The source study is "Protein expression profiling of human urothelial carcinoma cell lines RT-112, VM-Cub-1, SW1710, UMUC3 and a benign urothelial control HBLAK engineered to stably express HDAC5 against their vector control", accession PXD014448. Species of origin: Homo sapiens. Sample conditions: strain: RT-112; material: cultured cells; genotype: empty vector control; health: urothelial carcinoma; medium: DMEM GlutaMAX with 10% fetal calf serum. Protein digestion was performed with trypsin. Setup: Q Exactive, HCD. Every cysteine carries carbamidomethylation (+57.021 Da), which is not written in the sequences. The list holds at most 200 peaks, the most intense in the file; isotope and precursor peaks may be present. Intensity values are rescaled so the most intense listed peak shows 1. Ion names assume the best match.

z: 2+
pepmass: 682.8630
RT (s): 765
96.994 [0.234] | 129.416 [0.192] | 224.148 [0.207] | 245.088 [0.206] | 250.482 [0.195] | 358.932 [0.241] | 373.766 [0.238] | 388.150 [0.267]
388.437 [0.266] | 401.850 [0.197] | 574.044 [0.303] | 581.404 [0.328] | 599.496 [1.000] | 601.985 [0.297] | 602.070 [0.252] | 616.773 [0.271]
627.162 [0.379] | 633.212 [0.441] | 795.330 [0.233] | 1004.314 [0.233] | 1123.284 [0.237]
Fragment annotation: 581.404 b5
Ranking:
1. LRVVLFALCCN - low, 45%
2. another sequence or form - low, 55%